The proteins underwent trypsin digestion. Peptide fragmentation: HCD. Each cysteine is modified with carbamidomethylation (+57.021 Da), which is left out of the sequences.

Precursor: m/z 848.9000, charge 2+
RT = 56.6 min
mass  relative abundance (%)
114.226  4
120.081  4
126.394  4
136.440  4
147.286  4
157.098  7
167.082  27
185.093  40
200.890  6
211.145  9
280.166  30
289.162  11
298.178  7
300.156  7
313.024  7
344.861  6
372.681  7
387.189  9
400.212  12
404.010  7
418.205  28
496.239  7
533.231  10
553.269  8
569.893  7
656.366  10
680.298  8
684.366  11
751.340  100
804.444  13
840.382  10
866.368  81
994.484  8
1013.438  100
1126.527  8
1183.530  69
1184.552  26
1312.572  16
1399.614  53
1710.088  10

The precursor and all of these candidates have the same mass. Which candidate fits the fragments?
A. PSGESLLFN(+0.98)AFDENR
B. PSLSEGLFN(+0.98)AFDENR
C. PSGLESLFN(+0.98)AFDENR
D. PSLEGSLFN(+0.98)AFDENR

PSLSEGLFN(+0.98)AFDENR, choice B. Ion matches (b and y): 10 for A, 14 for B, 10 for C and 12 for D.

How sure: almost certain, 99%
Matched peaks: 289.162 (y2); 418.205 (y3); 533.231 (y4); 680.298 (y5); 751.340 (y6); 866.368 (y7); 1013.438 (y8); 1126.527 (y9); 1183.530 (y10); 1312.572 (y11); 1399.614 (y12); 185.093 (b2); 298.178 (b3); 684.366 (b7); 167.082 (b2-H2O); 280.166 (b3-H2O); 496.239 (b5-H2O); 553.269 (b6-H2O); 157.098 (a2); 656.366 (a7); 840.382 (prec-NH3²⁺); 300.156 (EGL internal); 387.189 (LSEG internal); 120.081 (Imm-F)